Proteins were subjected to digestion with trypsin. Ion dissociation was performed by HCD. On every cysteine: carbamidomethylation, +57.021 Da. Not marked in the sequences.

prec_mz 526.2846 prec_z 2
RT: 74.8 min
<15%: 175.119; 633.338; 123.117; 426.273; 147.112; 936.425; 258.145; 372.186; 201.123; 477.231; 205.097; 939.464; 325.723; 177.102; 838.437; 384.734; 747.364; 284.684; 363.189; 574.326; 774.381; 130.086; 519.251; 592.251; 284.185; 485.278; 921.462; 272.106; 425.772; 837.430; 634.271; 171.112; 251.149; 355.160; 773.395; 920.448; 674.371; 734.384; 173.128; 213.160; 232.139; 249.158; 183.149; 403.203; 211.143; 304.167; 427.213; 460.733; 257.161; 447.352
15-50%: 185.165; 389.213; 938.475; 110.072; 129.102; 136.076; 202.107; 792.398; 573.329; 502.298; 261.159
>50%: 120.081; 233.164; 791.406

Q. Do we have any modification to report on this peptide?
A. No, there is none to report.

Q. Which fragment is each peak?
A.
120.081,imm F
233.164,a2
791.406,y7
389.213,y3
938.475,y8
129.102,y1-18
502.298,y4
261.159,b2
633.338,y5
147.112,y1
258.145,y2-17
372.186,y3-17
205.097,internal-FG
177.102,internal-FG-28
774.381,y7-17
130.086,y1-17
773.395,y7-18
734.384,y6
403.203,internal-GTMI
460.733,y8-18^2+
257.161,y2-18

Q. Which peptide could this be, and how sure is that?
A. IFGTMINQK
Match confidence: confident, 99%

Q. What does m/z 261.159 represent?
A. The signal at m/z 261.159 corresponds to b2, namely the first 2 residues (IF), charge 1+.

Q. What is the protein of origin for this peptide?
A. Dynein axonemal heavy chain 2 (DNAH2, Q9P225), residues 2565 to 2573.